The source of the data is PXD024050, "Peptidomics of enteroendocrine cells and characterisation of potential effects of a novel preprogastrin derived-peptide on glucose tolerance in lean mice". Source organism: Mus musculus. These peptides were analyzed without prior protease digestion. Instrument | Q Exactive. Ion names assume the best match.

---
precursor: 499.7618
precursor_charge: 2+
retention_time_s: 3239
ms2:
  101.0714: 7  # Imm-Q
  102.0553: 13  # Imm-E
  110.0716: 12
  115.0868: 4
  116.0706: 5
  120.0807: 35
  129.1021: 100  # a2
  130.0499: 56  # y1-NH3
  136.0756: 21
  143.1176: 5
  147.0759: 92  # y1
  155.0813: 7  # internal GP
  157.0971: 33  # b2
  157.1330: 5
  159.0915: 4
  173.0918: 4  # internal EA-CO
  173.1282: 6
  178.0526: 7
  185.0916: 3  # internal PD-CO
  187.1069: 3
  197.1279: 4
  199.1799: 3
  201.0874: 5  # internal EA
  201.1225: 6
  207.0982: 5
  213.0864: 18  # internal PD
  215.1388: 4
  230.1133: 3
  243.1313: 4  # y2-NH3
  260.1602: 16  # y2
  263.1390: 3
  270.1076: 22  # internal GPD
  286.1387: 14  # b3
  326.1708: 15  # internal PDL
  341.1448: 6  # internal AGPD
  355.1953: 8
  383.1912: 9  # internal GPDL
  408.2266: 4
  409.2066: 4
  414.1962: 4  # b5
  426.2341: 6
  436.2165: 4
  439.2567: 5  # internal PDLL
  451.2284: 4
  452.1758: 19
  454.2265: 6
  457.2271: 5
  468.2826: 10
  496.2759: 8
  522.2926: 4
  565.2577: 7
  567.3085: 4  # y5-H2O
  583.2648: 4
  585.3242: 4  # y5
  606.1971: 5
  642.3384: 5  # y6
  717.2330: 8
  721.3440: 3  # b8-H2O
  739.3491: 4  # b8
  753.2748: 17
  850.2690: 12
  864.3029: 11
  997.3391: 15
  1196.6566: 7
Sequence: GVEAGPDLLQ
Reliability: 85%
Lower-ranked matches: n/a
Error: +1.0 ppm; Explained intensity: 60%; Backbone bonds with an ion: 6 of 9; Neutral mass: 997.509 Da